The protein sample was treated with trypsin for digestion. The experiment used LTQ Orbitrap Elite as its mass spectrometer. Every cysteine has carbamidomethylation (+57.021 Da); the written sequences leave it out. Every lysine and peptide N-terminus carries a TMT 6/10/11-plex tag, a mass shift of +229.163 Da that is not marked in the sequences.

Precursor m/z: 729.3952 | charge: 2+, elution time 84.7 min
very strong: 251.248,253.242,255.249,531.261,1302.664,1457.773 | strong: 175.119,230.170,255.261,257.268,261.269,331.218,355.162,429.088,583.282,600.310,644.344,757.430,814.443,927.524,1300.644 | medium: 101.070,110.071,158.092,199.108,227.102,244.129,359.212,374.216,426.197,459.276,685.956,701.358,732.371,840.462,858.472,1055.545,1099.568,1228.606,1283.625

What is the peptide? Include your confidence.
EGDILTPEQAR
ID confidence: 99%

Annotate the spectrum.
531.261 b3
1457.773 prec
644.344 b4
230.170 whole tag
927.524 y8
757.430 b5
175.119 y1
600.310 y5
583.282 y5-NH3
814.443 y7
355.162 int(PEQ)
331.218 a1
359.212 b1
1099.568 y10
858.472 b6
374.216 y3
158.092 y1-NH3
426.197 int(PEQA)
101.070 Q immonium
701.358 y6
840.462 b6-H2O